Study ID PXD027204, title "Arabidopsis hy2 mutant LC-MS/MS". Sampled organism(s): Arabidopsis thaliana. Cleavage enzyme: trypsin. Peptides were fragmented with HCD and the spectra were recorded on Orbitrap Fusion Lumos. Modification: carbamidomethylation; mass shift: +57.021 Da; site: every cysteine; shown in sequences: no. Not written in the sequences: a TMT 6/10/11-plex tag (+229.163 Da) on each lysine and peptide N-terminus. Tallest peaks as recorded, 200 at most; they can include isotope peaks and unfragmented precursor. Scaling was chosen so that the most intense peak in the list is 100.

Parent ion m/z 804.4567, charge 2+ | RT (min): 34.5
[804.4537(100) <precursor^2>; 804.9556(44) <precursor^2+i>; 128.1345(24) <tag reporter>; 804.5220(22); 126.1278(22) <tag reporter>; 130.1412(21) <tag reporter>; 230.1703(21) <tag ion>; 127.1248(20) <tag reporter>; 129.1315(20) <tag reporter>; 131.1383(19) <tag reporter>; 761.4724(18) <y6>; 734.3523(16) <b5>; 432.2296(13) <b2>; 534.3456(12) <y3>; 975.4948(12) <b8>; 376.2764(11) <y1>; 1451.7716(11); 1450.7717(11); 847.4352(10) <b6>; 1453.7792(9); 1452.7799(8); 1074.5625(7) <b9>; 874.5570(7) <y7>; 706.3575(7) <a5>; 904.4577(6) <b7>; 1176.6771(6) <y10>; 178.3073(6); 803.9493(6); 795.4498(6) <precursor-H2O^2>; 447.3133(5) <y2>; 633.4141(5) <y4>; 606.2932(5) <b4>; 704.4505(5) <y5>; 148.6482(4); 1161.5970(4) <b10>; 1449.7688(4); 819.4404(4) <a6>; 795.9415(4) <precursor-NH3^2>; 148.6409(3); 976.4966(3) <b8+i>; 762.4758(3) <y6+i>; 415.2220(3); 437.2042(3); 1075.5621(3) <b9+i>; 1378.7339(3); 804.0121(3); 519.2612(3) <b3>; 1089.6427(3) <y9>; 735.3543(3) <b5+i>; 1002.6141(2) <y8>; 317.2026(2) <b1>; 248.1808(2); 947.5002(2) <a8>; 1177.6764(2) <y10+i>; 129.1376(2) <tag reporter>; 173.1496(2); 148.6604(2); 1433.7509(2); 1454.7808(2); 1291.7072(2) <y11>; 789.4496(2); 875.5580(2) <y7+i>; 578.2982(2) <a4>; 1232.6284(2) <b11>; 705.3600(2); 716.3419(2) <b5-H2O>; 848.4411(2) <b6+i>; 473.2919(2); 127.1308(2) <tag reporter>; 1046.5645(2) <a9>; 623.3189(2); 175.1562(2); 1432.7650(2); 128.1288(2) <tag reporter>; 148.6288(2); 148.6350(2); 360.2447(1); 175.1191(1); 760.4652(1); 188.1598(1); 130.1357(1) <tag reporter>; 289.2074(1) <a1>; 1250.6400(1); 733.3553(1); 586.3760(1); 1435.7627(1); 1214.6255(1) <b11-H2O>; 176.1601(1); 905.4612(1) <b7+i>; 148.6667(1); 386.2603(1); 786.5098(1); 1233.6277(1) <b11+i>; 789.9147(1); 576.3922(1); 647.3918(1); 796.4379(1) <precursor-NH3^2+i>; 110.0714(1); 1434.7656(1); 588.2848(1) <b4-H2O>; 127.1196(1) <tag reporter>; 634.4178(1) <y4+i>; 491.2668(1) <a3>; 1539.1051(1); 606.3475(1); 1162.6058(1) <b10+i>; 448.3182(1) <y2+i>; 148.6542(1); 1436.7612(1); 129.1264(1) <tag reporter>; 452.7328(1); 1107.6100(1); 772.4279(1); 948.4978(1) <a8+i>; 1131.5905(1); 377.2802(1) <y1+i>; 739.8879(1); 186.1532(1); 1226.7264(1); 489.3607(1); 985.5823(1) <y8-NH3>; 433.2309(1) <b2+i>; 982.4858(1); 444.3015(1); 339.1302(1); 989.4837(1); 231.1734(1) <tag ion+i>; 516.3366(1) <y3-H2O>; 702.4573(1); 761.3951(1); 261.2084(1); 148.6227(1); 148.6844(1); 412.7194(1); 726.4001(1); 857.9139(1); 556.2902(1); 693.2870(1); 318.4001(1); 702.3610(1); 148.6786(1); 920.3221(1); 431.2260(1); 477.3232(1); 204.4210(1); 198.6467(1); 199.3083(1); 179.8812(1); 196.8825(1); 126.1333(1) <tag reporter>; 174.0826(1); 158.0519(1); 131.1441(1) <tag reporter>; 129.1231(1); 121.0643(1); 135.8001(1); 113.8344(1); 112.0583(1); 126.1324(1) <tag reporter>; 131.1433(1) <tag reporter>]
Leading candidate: SDSSQIGAVSAK
Confidence: 99%
PTMs: only the fixed ones; Molecular formula: C62[13C]8H120N16[15N]2O24; Calculated monoisotopic mass: 1606.8932 Da; Precursor mass error: +3.5 ppm; Share of listed intensity explained: 75%; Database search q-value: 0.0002; Precursor neutral mass: 1606.899 Da; Residues the ladder does not order: none